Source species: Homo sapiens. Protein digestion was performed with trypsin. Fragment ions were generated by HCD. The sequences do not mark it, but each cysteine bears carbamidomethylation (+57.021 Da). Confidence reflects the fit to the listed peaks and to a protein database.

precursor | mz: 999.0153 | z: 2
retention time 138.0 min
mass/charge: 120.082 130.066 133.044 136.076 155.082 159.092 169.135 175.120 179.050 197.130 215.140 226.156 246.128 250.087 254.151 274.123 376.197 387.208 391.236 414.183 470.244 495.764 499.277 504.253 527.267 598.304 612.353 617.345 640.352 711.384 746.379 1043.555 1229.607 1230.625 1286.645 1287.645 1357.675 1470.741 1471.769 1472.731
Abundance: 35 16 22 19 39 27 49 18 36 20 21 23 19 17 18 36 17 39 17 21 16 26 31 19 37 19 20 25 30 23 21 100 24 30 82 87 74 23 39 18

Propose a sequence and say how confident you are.
GPVCLLAGGEPTVQ(deam)LQGSGR (confidence 0.99)

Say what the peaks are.
175.120,y1
376.197,y4
504.253,y5
617.345,y6
746.379,y7
1043.555,y10
1229.607,y12
1286.645,y13
1357.675,y14
1470.741,y15
155.082,b2
254.151,b3
414.183,b4
527.267,b5
640.352,b6
711.384,b7
226.156,a3
612.353,a6
169.135,PV-28 internal
197.130,PV internal
246.128,CL-28 internal
274.123,CL internal
387.208,CLL internal
470.244,PVCL internal
133.044,immonium C(cam)
1287.645,y13 13C

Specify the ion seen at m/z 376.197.
Identity of m/z 376.197: y4 - the last 4 residues (GSGR), charge 1+.

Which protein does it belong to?
Glycerate kinase (GLYCTK, Q8IVS8), residues 400 to 419.

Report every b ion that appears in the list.
b2, b3, b4, b5, b6 and b7.